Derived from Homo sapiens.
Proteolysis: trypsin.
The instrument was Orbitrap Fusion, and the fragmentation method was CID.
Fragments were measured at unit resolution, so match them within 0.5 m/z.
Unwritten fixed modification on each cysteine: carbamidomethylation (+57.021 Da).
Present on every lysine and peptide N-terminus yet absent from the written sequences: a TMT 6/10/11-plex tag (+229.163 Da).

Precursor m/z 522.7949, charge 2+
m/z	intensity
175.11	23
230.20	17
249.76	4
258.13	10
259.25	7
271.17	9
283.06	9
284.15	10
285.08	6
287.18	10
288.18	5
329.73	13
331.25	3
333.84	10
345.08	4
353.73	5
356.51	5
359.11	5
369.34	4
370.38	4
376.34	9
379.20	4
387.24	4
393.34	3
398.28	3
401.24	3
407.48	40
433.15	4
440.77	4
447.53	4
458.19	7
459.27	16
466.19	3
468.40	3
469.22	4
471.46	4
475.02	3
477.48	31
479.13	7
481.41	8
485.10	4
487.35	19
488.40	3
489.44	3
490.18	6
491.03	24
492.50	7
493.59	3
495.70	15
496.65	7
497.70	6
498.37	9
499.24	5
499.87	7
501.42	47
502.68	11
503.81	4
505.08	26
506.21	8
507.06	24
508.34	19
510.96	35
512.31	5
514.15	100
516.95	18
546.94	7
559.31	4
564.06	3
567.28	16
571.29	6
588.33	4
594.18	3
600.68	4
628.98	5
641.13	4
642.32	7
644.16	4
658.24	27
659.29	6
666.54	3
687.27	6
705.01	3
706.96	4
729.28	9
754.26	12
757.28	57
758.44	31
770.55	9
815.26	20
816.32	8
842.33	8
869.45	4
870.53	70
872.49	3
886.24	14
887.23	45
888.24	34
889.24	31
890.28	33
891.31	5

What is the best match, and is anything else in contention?
GPNCVIR
Estimated probability: 98%
Other contenders: -

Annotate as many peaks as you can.
175.11 = y1+, 387.24 = y3+, 758.44 = y6+, 287.18 = b1+, 498.37 = b3+, 658.24 = b4+, 757.28 = b5+, 870.53 = b6+, 271.17 = y2-NH3+, 481.41 = b3-NH3+, 514.15 = parent-H2O++, 659.29 = b4+ isotope

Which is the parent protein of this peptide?
Structural maintenance of chromosomes flexible hinge domain-containing protein 1 (SMCHD1, A6NHR9), residues 880 to 886.

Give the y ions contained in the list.
y1, y3 and y6.

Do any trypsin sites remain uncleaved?
Zero.

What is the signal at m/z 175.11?
Identity of m/z 175.11: y1+ - the last residue (R), charge 1+.